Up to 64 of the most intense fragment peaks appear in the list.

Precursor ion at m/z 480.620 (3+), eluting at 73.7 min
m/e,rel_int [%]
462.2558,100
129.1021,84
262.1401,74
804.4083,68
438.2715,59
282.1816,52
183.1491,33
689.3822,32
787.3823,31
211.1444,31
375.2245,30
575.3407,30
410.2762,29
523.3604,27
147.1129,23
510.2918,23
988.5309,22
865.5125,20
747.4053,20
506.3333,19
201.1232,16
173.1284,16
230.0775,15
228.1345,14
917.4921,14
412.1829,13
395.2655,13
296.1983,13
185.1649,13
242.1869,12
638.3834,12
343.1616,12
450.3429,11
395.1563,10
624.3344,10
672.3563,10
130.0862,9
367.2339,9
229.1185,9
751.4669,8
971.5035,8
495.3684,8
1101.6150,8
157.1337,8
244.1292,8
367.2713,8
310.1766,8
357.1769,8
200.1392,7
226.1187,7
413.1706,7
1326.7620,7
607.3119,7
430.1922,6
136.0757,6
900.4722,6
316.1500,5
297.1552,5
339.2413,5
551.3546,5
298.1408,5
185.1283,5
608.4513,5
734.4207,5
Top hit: IKPLAIDNLSIDK (near certain)
Modifications: none
Formula: C65H114N16O20
Monoisotopic mass: 1438.8395 Da
Bonds covered: 12 of 12
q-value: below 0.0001
Protein match: Troponin T (g.23466, A0A1B6EZM5)
Residues: 153-165
Measured neutral mass: 1438.838 Da
Order not shown by the fragments: none
Ions assigned: 147.1129 y1; 262.1401 y2; 375.2245 y3; 462.2558 y4; 575.3407 y5; 689.3822 y6; 804.4083 y7; 917.4921 y8; 988.5309 y9; 1101.6150 y10; 1326.7620 y12; 242.1869 b2; 339.2413 b3; 523.3604 b5; 751.4669 b7; 865.5125 b8; 129.1021 y1-H2O; 130.0862 y1-NH3; 244.1292 y2-H2O; 672.3563 y6-NH3; 787.3823 y7-NH3; 900.4722 y8-NH3; 971.5035 y9-NH3; 506.3333 b5-NH3; 367.2339 b7-H2O++; 495.3684 a5; 157.1337 int(LA-CO); 173.1284 int(LS-CO); 183.1491 int(PL-CO); 185.1283 int(LA); 200.1392 int(NL-CO); 201.1232 int(LS); 211.1444 int(PL); 228.1345 int(NL); 229.1185 int(ID); 230.0775 int(DN); 282.1816 int(PLA); 298.1408 int(SID-H2O); 316.1500 int(SID); 343.1616 int(IDN); 395.2655 int(PLAI); 410.2762 int(KPLA); 430.1922 int(DNLS); 510.2918 int(PLAID); 624.3344 int(PLAIDN)

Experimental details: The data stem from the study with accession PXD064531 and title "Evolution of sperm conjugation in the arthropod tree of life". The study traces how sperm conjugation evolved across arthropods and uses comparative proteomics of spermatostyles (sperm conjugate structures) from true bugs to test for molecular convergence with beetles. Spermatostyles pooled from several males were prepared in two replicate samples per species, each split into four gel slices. The proteins were cleaved with trypsin. Tandem mass spectra were obtained on Orbitrap Fusion Lumos.